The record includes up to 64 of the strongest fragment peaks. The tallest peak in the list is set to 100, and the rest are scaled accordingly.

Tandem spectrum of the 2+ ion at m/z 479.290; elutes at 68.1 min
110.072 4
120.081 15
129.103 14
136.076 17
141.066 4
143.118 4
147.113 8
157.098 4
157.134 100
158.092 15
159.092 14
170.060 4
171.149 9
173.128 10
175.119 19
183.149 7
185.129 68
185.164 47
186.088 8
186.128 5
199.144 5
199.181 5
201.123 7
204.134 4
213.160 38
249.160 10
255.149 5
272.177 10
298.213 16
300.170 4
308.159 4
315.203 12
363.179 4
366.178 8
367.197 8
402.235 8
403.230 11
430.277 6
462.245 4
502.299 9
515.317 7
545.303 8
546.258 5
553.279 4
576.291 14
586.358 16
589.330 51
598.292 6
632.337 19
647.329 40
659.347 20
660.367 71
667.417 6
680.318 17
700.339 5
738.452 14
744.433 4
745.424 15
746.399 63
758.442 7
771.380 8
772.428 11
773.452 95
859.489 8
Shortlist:
  AILASVVER | 99%
PTMs: none
Theoretical neutral mass: 956.5655 Da
Matched intensity: 44%
Order not shown by the fragments: A1-I2, V7-E8
Peak assignments: 157.13 a2; 158.09 y1-NH3; 171.15 internal-VV-CO; 175.12 y1; 185.13 b2; 199.14 internal-VV; 298.21 b3; 403.23 y3; 502.30 y4; 589.33 y5; 660.37 y6; 773.45 y7
Probable co-eluting peptide: SLAKPVAAIAISPAK, 3+, precursor 479.63. Ions: 147.11 y1; 201.12 b2; 315.20 y3; 402.24 y4; 515.32 y5; 586.36 y6; 667.42 b7; 738.45 b8

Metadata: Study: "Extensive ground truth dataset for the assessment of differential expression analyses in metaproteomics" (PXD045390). The protease here was trypsin. The mass spectrometer used was Orbitrap Exploris 480, with HCD as the fragmentation method.